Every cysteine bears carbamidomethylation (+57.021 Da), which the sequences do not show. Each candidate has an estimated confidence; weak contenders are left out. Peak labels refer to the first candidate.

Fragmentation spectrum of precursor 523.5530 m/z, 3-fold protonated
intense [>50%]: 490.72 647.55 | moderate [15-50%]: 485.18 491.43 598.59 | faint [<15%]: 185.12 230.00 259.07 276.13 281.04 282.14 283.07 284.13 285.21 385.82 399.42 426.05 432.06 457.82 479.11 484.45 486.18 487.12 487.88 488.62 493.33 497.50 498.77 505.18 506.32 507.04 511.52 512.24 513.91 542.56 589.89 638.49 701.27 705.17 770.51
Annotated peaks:
485.18  y3 +YFR
498.77  y7++
647.55  y10++ +PLS
276.13  b2 +CD
701.27  b6
598.59  y9++ or y10-H3PO4++
490.72  parent-H3PO4+++
First choice: CDPLSKSS(+79.97)EYFR [45%] or CDPLSKS(+79.97)SEYFR [40%] or CDPLS(+79.97)KSSEYFR [10%]
Neutral mass: 1567.637 Da

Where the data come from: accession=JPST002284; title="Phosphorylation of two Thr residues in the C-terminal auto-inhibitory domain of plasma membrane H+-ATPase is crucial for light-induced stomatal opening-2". Sample source (organism): Arabidopsis thaliana. Sample details: material: guard cell protoplasts; extract: phosphopeptide enrichment (HAMMOC titania). The digesting enzyme was trypsin. Recorded on LTQ Orbitrap. Fragments were measured at unit resolution, so match them within 0.5 m/z.